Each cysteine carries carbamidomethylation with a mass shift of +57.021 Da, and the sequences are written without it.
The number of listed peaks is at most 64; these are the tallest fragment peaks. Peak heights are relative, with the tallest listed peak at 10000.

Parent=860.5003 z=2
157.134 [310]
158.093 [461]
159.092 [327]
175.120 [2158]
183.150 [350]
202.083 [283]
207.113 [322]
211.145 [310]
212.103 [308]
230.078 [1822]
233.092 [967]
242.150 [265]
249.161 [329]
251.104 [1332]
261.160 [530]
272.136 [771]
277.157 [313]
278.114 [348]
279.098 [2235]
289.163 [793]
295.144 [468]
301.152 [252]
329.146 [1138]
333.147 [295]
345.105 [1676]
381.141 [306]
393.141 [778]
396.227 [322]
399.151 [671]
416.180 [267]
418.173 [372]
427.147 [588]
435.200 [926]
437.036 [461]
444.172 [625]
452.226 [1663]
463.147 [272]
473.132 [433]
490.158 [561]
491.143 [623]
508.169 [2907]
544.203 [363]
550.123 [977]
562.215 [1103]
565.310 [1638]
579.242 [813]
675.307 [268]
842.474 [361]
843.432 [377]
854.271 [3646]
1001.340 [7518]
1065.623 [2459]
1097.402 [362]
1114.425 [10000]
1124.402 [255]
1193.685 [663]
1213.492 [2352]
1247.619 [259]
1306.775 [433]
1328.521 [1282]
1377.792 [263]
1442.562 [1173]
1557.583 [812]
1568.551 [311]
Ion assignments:
m/z 157.134: a2+
m/z 158.093: y1-NH3+
m/z 159.092: imm. W
m/z 175.120: y1+
m/z 242.150: b3+
m/z 396.227: b5-H2O+
m/z 1065.623: y9+
m/z 1193.685: y10+
m/z 1306.775: y11+
m/z 1377.792: y12+
Rank 1: AIGTALQPLNPLWAVR, probability 85% or anything else, probability 15%
Molecular formula: C80H130N22O20
Matched intensity: 11%
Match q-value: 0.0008
Order not shown by the fragments: A1-G3, P8-V15

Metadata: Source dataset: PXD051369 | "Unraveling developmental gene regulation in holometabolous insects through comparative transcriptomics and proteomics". Sample source (organism): Bombyx mori. Experimental condition: material: whole animal; time: pupa, day 3 post-pupation; stage: pupa. The proteins underwent trypsin digestion. Fragmentation was carried out by HCD, with Orbitrap Exploris 480 as the instrument.